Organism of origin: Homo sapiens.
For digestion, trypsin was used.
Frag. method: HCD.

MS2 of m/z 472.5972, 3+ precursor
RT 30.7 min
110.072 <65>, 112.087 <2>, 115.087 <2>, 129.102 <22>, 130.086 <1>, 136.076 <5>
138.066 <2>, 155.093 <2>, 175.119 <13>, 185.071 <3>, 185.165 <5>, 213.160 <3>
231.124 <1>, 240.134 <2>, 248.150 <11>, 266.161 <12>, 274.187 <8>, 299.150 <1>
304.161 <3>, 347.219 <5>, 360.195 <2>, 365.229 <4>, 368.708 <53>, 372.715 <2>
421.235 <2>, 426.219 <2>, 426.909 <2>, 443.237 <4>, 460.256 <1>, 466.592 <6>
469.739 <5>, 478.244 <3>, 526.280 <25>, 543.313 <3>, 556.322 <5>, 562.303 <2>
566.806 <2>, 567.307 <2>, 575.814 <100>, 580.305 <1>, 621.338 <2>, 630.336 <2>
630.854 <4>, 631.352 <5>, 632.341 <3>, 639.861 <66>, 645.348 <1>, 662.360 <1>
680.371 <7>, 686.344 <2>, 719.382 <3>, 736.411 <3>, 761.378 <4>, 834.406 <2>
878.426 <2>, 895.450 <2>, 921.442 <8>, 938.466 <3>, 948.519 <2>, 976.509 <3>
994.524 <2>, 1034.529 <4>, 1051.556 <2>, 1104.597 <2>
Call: HKVLSDYLRER
Posterior probability: 99%
Modified residues: none
Formula: C62H102N20O18
Monoisotopic mass: 1414.7681 Da
Error: +1.2 ppm
Share of listed intensity explained: 85%
Bonds covered: 8 of 10
From protein: Phosphoethanolamine/phosphocholine phosphatase (PHOSPHO1, Q8TCT1)
Residues: 178-188
Protein's organism: Homo sapiens
Fragment assignments: 175.119 is y1; 304.161 is y2; 736.411 is y5; 368.708 is y5++; 426.219 is y6++; 938.466 is y7; 469.739 is y7++; 1051.556 is y8; 526.280 is y8++; 575.814 is y9++; 639.861 is y10++; 426.909 is y10+++; 266.161 is b2; 365.229 is b3; 680.371 is b6; 621.338 is b10++; 443.237 is y3-NH3; 556.322 is y4-NH3; 719.382 is y5-NH3; 360.195 is y5-NH3++; 834.406 is y6-NH3; 921.442 is y7-NH3; 1034.529 is y8-NH3; 566.806 is y9-H2O++; 567.307 is y9-NH3++; 630.854 is y10-H2O++; 631.352 is y10-NH3++; 248.150 is b2-H2O; 347.219 is b3-H2O; 662.360 is b6-H2O; 466.592 is parent-H2O+++; 185.165 is VL-CO internal; 213.160 is VL internal; 110.072 is imm H; 112.087 is imm R-NH3; 136.076 is imm Y